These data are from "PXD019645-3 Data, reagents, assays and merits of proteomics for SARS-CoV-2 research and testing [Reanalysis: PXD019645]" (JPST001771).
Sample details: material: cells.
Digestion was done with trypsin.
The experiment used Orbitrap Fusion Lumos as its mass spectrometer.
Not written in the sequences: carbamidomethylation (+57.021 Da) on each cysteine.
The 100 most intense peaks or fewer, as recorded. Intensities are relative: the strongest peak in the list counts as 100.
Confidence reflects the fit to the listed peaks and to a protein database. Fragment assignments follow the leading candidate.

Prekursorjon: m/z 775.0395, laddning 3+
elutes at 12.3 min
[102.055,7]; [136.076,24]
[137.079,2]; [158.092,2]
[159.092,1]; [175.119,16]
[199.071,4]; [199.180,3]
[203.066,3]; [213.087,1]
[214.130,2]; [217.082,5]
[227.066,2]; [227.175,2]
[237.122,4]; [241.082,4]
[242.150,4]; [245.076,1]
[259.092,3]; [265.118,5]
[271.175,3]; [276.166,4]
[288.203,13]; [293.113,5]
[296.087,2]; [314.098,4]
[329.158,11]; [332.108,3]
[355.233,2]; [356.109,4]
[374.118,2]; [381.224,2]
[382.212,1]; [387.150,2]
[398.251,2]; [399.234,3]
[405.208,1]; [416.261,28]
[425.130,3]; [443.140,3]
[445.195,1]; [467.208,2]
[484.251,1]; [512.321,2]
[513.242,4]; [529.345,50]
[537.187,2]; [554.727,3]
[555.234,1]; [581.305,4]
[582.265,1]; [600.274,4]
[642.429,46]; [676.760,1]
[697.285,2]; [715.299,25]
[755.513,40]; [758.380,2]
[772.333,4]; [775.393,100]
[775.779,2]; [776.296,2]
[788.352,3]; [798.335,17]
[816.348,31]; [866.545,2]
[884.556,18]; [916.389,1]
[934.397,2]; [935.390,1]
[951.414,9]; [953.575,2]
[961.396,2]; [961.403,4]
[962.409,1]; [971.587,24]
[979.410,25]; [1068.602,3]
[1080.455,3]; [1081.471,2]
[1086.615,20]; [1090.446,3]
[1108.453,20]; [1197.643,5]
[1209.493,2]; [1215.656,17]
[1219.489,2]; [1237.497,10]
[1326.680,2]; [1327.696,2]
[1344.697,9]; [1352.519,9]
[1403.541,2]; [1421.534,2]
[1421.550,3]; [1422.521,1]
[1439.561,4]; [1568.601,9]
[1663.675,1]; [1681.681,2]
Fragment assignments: imm(E) 102.055, imm(Y) 136.076, imm(Y) 13C 137.079, y1-NH3 158.092, y1 175.119, int(DT-H2O) 199.071, int(LL-CO) 199.180, int(SD) 203.066, int(DP) 213.087, b2 214.130, int(DT) 217.082, int(ED-H2O) 227.066, int(LL) 227.175, int(TY-CO) 237.122, int(EE-H2O) 241.082, int(LQ) 242.150, int(ED) 245.076, int(EE) 259.092, int(TY) 265.118, y2-NH3 271.175, y2 288.203, int(YE) 293.113, int(EDS-H2O) 314.098, b3 329.158, int(EDS) 332.108, int(LLQ) 355.233, int(EED-H2O) 356.109, int(EED) 374.118, int(DPSS) 387.150, y3-H2O 398.251, y3-NH3 399.234, y3 416.261, int(DSEL) 445.195, y4-NH3 512.321, b5 513.242, y4 529.345, b10++ 554.727, b6-H2O 582.265, b6 600.274, y5 642.429, b12++ 676.760, b7-H2O 697.285, b7 715.299, y6 755.513, a8 788.352, b8-H2O 798.335, b8 816.348, y7-H2O 866.545, y7 884.556, a9 951.414, y8-H2O 953.575, b9-H2O 961.403, b9-H2O 13C 962.409, y8 971.587, b9 979.410, y9-H2O 1068.602, a10 1080.455, y9 1086.615, b10-H2O 1090.446, b10 1108.453, y10-H2O 1197.643, a11 1209.493, y10 1215.656, b11-H2O 1219.489, b11 1237.497, y11-H2O 1326.680, y11 1344.697, b12 1352.519, b13-H2O 1421.550, b13 1439.561, b14 1568.601, b15-H2O 1663.675, b15 1681.681
Candidate peptides:
1. GRDPSSDTYEEDSELLLQIR, firm
Modified residues: none
Formula: C97H155N27O39
Calculated mass: 2322.0975 Da
Backbone bonds with an ion: 17 of 19